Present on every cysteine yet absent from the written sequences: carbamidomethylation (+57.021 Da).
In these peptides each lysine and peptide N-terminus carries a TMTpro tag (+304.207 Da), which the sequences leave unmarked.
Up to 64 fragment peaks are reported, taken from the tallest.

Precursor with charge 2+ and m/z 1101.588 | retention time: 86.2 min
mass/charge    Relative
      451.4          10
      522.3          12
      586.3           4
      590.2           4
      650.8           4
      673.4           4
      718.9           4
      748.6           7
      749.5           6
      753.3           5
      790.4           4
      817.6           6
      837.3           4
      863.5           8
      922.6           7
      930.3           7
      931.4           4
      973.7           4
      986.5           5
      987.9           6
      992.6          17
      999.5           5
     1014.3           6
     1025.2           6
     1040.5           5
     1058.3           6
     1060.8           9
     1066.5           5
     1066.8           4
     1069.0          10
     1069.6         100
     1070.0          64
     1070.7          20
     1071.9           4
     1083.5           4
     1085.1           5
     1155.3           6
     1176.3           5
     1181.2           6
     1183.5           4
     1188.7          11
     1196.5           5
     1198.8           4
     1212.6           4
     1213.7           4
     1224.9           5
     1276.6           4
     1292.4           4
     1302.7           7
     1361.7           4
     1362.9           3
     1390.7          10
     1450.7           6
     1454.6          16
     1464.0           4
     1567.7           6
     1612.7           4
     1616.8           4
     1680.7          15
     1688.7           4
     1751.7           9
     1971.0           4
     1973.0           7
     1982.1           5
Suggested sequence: TMSEM[+15.9949]GGPVEDLIAK
Confidence: 95%
Runners-up: TM[+15.9949]SEMGGPVEDLIAK, probability 5%
Too few site-determining ions to place the modification firmly.
Modifications: oxidation on M5; Bonds covered: 9 of 14; Neutral mass: 2201.161 Da; Order not shown by the fragments: T1-E4, P8-V9
What each peak is for the first candidate: 451.4 is y1, 522.3 is y2, 748.6 is y4, 753.3 is b4, 863.5 is y5, 986.5 is a7, 992.6 is y6, 1014.3 is b7, 1083.5 is a8, 1188.7 is y8, 1302.7 is y10, 1454.6 is b11, 1567.7 is b12, 1680.7 is b13, 1751.7 is b14

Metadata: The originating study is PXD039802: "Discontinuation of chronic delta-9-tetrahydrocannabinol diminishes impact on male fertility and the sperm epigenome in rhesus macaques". The biological source of the sample is Macaca mulatta. Sample details: run type: fraction series; material: seminal fluid; mixed conditions: pre-THC, moderate THC, heavy THC and post-discontinuation samples plus pooled reference. Proteins were cut into peptides with trypsin. Data were collected on Orbitrap Fusion. Fragments were measured at unit resolution, so match them within 0.5 m/z.